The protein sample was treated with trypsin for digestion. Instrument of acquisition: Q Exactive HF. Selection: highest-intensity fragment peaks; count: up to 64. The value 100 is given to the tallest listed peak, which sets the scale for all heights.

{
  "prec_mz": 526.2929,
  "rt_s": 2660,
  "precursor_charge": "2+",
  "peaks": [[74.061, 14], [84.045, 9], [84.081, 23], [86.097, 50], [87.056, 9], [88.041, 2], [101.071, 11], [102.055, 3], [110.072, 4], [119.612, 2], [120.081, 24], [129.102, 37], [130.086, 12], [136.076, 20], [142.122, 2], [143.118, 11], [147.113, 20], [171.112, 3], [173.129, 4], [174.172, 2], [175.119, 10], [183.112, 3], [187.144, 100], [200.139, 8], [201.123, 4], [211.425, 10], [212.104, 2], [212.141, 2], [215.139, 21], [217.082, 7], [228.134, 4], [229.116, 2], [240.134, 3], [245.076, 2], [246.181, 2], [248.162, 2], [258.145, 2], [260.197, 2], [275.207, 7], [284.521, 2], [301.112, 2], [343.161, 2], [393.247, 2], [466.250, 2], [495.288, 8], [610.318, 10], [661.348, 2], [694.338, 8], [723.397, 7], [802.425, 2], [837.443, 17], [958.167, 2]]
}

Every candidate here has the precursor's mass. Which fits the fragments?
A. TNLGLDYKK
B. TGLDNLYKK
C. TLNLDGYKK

TLNLDGYKK (C). The counts of b and y ions that match are 3 for A, 2 for B and 7 for C.

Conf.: 99%
Annotated peaks:
- y1 +K, 147.113
- y2 +K, 275.207
- y4 +GY, 495.288
- y5 +D, 610.318
- y6 +L, 723.397
- y7 +N, 837.443
- b2 +TL, 215.139
- y1-H2O, 129.102
- y1-NH3, 130.086
- a1, 74.061
- a2, 187.144
- int(LN-CO), 200.139
- int(LD-CO), 201.123
- int(LN), 228.134
- int(LD), 229.116
- int(NLD), 343.161
- immonium K-NH3, 84.081
- immonium L/I, 86.097
- immonium N, 87.056
- immonium Y, 136.076